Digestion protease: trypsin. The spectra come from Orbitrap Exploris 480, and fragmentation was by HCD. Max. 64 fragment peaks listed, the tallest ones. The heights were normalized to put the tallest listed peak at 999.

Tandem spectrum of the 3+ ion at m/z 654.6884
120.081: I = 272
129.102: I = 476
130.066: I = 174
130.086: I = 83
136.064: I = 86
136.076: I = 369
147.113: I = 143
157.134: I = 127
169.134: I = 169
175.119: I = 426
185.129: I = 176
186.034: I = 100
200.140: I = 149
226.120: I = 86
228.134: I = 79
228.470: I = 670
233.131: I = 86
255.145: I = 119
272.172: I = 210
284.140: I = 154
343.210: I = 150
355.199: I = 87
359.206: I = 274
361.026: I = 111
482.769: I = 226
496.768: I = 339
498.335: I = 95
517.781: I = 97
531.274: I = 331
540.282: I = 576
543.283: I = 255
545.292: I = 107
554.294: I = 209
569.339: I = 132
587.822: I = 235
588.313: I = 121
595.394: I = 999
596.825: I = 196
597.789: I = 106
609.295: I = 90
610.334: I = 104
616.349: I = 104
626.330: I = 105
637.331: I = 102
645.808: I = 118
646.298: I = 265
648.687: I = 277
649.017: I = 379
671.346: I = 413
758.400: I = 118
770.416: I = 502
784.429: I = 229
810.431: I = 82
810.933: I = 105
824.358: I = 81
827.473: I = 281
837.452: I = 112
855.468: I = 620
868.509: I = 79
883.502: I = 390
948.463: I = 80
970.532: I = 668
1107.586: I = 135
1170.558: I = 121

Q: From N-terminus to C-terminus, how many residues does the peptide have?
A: It contains 18 residues.

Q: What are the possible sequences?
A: DRLALSQAHSLVQAEAPR
How sure: 99%
Alternatives: n/a

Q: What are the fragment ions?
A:
970.532	y(9)
855.468	b(8)
540.282	b(10)++
770.416	y(7)
175.119	y(1)
671.346	y(6)
883.502	y(8)
649.017	prec-NH3+++
496.768	b(9)++
531.274	b(10)-H2O++
827.473	a(8)
648.687	prec-H2O+++
543.283	y(5)
587.822	b(11)-H2O++
784.429	b(7)
272.172	y(2)
554.294	y(10)++
596.825	b(11)++
185.129	internal-LA
343.210	y(3)
200.140	internal-VQ-CO
1107.586	y(10)
569.339	b(5)
157.134	internal-LA-CO
588.313	b(11)-NH3++
255.145	y(2)-NH3
837.452	b(8)-H2O
545.292	y(10)-H2O++
810.933	b(15)++ 13C
616.349	y(17)+++
810.431	b(15)++
228.134	internal-VQ